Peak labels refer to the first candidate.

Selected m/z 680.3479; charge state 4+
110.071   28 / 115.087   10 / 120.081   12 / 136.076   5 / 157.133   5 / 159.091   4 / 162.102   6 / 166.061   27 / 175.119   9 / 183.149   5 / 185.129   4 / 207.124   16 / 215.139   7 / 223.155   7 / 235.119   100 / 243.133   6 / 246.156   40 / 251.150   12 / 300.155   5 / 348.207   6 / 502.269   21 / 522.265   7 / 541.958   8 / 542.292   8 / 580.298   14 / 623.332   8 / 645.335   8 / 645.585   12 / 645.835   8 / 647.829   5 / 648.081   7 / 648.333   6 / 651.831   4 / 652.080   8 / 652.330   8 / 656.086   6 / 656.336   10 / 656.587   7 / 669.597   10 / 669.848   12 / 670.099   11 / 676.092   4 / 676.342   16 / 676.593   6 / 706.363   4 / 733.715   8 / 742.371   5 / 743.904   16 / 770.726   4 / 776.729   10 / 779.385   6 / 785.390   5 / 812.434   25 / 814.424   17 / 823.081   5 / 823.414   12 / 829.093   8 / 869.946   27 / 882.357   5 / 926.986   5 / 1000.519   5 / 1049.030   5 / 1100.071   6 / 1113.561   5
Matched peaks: H immonium 110.071; F immonium 120.081; y1 175.119; a2 207.124; internal LE-CO 215.139; internal HL-CO 223.155; b2 235.119; internal LE 243.133; y2 246.156; internal HL 251.150; internal LEG 300.155; b3 348.207; y8++ 502.269; y4 522.265; y13+++ 541.958; y13+++ 13C 542.292; y14+++ 580.298; y10++ 623.332; b7 676.342; y12++ 743.904; y13++ 812.434; b8 823.414; y14++ 869.946
Rank 1: PHLEGAAFRDHQLLEPIRDFEAR selected as M+1 - 75% / PHLEGAAFR(+0.98)DHQLLEPIRDFEAR - 15%
Measured neutral mass: 2717.362 Da (M+1 peak)

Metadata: The biological material was derived from Homo sapiens. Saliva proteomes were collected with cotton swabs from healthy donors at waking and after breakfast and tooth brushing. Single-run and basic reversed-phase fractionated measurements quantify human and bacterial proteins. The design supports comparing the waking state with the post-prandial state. Recorded for this sample: material: saliva; clinical group: healthy; fraction: 6. Proteolytic enzyme: trypsin. The experiment used HCD for fragmentation.